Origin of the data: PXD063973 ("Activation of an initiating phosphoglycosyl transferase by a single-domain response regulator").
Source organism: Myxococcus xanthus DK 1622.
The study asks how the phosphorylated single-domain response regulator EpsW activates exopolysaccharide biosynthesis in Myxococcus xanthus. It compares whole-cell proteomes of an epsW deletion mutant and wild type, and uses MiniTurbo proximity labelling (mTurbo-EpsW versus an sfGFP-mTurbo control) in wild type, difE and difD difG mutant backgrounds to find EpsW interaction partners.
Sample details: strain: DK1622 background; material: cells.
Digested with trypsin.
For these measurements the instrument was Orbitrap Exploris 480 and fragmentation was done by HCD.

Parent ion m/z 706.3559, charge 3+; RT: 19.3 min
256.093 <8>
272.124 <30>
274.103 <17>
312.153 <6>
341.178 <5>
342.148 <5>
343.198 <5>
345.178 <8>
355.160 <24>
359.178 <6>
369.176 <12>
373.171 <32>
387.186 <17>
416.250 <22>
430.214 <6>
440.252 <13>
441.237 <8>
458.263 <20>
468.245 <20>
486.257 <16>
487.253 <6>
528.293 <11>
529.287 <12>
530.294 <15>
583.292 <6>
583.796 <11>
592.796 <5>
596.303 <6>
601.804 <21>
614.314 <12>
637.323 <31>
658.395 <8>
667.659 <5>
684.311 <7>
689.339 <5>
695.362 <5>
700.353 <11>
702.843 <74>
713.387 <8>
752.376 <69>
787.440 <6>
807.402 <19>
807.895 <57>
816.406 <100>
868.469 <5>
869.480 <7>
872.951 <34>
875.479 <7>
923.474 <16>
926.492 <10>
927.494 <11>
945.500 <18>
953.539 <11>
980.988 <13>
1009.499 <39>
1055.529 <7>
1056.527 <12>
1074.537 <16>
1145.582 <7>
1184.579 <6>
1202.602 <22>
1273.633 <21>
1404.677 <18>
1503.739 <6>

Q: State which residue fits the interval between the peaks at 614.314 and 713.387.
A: Measured gap 99.073 versus residue mass 99.068: a match to valine (V).

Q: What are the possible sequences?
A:
  VGDTIQVMAGAEASEKNPATK, secure, 99%

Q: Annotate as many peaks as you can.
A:
256.093  internal GDT-H2O
272.124  b3
274.103  internal GDT
343.198  internal TIQ
345.178  a4
355.160  b4-H2O
373.171  b4
387.186  internal GDTI
416.250  y4
430.214  internal QVMA
458.263  a5
468.245  b5-H2O
486.257  b5
530.294  y5
592.796  y12-H2O++
596.303  b6-H2O
601.804  y12++
614.314  b6
637.323  y13++
658.395  y6
700.353  parent-H2O+++
702.843  y14++
713.387  b7
752.376  y15++
787.440  y7
807.402  y16-H2O++
807.895  y16-NH3++
816.406  y16++
872.951  y17++
923.474  y18++
927.494  y9-H2O
945.500  y9
980.988  y19++
1009.499  y20++
1056.527  y10-H2O
1074.537  y10
1145.582  y11
1184.579  y12-H2O
1202.602  y12
1273.633  y13
1404.677  y14
1503.739  y15

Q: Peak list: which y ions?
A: y4, y5, y6, y7, y9, y10, y11, y12, y13, y14, y15, y16, y17, y18, y19 and y20.

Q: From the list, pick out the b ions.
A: b3, b4, b5, b6 and b7.